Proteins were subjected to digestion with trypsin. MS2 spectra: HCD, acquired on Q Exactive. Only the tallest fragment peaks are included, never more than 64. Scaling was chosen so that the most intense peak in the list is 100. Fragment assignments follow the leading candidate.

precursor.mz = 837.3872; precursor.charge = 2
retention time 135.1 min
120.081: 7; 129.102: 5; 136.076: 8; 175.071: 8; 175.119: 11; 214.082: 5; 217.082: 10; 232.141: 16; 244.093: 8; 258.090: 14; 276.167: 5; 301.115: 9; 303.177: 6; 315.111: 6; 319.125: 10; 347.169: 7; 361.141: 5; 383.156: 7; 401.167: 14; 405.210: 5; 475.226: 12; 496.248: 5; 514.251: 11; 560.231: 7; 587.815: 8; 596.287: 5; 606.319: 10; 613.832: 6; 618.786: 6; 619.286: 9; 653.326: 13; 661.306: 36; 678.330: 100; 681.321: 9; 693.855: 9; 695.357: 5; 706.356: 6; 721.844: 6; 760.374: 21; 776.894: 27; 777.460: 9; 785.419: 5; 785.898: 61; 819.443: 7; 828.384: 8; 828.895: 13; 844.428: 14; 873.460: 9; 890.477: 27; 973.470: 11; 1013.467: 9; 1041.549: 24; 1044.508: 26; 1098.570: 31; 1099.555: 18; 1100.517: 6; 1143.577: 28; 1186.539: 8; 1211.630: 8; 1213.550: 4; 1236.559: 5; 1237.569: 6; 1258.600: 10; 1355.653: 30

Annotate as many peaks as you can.
m/z 175.071: b2
m/z 175.119: y1
m/z 214.082: b3-H2O
m/z 232.141: y2
m/z 244.093: int. QD
m/z 258.090: int. PC[Carbamidomethyl]
m/z 301.115: b4-H2O
m/z 315.111: int. PC[Carbamidomethyl]G
m/z 319.125: b4
m/z 347.169: y3
m/z 475.226: y4
m/z 596.287: int. PC[Carbamidomethyl]GPAL
m/z 661.306: y5
m/z 678.330: y12^2
m/z 721.844: y13^2
m/z 760.374: y6
m/z 828.384: precursor-H2O^2
m/z 873.460: y7
m/z 1013.467: b11
m/z 1041.549: y9
m/z 1098.570: y10
m/z 1258.600: y11
m/z 1355.653: y12

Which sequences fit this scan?
SSGSPC[Carbamidomethyl]GPALVWQDGR, 99%
Looks chimeric with: DTTTIVAEGNEAAVGAR [z=2] - b2 217.082, y3 303.177, y9 844.428, y10 973.470, y11 1044.508, y12 1143.577